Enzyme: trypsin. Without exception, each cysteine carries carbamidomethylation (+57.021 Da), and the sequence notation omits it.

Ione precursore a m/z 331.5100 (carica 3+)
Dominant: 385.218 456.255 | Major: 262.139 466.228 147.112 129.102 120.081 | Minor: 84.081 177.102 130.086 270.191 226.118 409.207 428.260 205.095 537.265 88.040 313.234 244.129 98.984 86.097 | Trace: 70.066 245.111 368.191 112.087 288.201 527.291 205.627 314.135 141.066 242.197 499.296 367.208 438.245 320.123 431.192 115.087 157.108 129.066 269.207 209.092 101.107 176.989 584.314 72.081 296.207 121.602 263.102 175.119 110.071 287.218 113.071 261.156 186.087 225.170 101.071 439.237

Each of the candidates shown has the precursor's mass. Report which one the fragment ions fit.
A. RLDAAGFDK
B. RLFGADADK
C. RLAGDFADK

Choice A (RLDAAGFDK). The matched b and y ions number 10 for A, 3 for B and 3 for C.

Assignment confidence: 0.99
Annotation: y1 (147.11), y2 (262.14), y3 (409.21), y4 (466.23), y5 (537.27), b2 (270.19), b3 (385.22), b4 (456.26), b5 (527.29), b6 (584.31), y1-H2O (129.10), y1-NH3 (130.09), y2-H2O (244.13), y2-NH3 (245.11), b3-H2O (367.21), b3-NH3 (368.19), b4-H2O (438.25), a2 (242.20), a4 (428.26), a5 (499.30), int(AG-CO) (101.07), int(AG) (129.07), int(GF-CO) (177.10), int(GF) (205.10), int(FD) (263.10), int(GFD) (320.12), imm K-NH3 (84.08), imm L/I (86.10), imm D (88.04), imm K (101.11), imm R-NH3 (112.09), imm F (120.08)